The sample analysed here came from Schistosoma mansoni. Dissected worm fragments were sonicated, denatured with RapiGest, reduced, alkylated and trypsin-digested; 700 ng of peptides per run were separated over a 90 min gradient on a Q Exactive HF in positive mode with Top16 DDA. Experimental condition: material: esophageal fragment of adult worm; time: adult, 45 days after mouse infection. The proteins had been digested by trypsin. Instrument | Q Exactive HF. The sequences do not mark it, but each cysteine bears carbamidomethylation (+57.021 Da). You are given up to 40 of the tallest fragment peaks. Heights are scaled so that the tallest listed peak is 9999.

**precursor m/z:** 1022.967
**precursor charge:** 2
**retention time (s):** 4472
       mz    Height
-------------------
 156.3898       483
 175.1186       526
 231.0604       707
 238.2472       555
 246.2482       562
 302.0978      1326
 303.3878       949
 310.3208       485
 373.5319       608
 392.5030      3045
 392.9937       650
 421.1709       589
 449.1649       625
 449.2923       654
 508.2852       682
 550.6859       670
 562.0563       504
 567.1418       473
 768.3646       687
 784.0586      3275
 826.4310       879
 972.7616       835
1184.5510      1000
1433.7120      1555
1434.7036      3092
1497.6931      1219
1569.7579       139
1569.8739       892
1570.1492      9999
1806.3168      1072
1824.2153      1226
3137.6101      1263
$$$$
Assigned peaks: y1 at 175.1186 | b2 at 231.0604 | b3 at 302.0978 | a4 at 421.1709 | b4 at 449.1649 | y4 at 508.2852 | y10 at 1184.5510 | y15 at 1497.6931
Leading candidate: N[+0.9840]DAFVAGGGAAEM[+15.9949]ELSGYLR
P(correct): 0.90
Modified residues: deamidation on N1 and oxidation on M13
Molecular formula: C87H133N23O32S
Intensity explained: 16%
Bonds covered: 7 of 19
Protein match: T-complex protein 1 subunit eta (A0A3Q0KPW4)